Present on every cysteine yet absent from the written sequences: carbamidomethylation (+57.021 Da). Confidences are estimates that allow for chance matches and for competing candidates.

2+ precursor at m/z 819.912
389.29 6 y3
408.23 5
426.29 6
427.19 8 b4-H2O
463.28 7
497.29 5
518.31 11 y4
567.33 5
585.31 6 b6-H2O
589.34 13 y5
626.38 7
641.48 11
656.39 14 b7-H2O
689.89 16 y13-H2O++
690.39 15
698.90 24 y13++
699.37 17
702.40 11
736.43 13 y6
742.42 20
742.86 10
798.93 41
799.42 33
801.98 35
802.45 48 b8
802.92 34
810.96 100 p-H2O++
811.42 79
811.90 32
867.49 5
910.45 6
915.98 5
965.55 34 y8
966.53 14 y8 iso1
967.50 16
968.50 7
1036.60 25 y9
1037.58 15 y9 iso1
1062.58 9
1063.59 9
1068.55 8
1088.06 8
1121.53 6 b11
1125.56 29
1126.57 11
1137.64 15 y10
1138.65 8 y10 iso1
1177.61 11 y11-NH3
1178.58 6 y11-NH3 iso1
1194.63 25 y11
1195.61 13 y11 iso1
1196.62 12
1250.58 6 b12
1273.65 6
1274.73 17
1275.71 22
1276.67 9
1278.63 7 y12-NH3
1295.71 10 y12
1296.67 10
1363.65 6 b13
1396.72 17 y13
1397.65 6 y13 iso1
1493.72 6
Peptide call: IETTGTAQTFAELEK
Match confidence: very strong
Backbone bonds with an ion: 12 of 14; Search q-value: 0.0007; Neutral mass: 1637.809 Da

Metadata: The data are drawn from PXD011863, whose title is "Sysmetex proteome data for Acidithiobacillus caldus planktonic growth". The material is from Acidithiobacillus caldus. Sample details: material: planktonic cells. The proteins had been digested by trypsin. Acquired on LTQ Orbitrap Elite. The fragment scans are low resolution (about ±0.5 m/z).